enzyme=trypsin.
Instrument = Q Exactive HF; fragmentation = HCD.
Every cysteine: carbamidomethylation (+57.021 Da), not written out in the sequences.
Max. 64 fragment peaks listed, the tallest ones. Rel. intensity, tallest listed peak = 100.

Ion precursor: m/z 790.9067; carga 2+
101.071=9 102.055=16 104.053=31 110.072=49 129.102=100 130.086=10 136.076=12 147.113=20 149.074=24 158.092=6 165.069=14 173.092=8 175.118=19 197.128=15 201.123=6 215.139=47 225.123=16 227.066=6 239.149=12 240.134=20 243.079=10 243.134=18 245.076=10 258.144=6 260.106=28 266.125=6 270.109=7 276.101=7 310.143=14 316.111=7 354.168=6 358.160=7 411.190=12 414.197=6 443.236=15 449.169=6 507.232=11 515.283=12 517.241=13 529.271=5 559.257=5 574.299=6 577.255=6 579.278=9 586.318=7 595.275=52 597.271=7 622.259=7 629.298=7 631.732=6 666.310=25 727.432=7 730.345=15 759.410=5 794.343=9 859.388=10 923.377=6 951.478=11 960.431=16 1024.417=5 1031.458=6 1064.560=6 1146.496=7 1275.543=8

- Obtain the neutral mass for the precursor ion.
  In daltons, 1579.799, from (m/z − 1.00728) × 2.

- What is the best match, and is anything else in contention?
  MQKEITALAPSTM[Dioxidation]K
Confidence in the match: high, 90%

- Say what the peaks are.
  imm Q (101.071), imm E (102.055), imm M (104.053), y1-H2O+ (129.102), y1-NH3+ (130.086), y1+ (147.113), b2-NH3+ (243.079), b2+ (260.106), y2+ (310.143), y3+ (411.190), PSTM[Dioxidation] internal (449.169), b4+ (517.241), y5+ (595.275), y6+ (666.310), y9+ (951.478), y10+ (1064.560)